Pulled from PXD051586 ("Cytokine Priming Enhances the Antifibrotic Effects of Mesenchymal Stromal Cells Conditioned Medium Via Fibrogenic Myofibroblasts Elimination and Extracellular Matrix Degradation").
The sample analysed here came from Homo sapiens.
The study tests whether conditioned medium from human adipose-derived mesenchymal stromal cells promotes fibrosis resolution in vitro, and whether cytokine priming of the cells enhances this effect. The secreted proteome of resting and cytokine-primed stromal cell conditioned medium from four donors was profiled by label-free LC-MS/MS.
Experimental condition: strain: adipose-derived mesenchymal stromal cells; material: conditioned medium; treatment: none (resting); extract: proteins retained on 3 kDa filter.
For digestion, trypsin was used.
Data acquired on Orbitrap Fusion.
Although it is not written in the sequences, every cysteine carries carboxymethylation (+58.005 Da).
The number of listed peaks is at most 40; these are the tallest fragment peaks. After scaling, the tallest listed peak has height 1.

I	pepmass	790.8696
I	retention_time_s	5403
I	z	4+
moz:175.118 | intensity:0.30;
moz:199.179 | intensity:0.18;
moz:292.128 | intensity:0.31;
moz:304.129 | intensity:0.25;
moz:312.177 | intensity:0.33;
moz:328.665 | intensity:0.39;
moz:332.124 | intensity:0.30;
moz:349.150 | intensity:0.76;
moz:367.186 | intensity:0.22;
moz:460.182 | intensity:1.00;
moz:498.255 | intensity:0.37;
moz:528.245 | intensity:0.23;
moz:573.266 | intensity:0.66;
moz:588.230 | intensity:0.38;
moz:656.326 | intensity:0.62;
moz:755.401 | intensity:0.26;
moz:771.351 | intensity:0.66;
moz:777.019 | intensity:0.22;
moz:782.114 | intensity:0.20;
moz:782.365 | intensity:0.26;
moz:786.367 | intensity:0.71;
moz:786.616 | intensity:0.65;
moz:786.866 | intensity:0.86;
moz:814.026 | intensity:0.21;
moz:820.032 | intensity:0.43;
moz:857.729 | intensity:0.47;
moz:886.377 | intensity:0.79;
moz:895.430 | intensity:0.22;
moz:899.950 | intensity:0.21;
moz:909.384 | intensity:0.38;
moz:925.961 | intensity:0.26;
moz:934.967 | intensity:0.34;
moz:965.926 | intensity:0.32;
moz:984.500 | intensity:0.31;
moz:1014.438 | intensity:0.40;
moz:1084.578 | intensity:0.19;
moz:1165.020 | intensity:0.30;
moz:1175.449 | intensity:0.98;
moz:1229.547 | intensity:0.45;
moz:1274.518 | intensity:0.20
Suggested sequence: QGYQLIEGNQVLHSFTAVCQDDGTWHR, probability 99%
Mods: only the fixed ones; Molecular formula: C137H202N40O45S; Share of listed intensity explained: 84%; Bonds covered: 15 of 26; Source protein: Complement C1r subcomponent (C1R, P00736); Location: 340-366; Taxon: Homo sapiens; Observed mass: 3159.449 Da
Assignments: y1 (175.118), internal YQ (292.128), y2 (312.177), y5^2 (328.665), b3-NH3 (332.124), b3 (349.150), b4-NH3 (460.182), y3 (498.255), b5-NH3 (573.266), y9^2 (588.230), y5 (656.326), y6 (771.351), y20^3 (777.019), parent-H2O^4 (786.367), parent-NH3^4 (786.616), parent-NH3^4 M+1 (786.866), y21^3 (820.032), y22^3 (857.729), y7 (886.377), y15^2 (909.384), b17-H2O^2 (934.967), y16^2 (965.926), b18-H2O^2 (984.500), y8 (1014.438), y20^2 (1165.020), y9 (1175.449), y21^2 (1229.547), y10 (1274.518)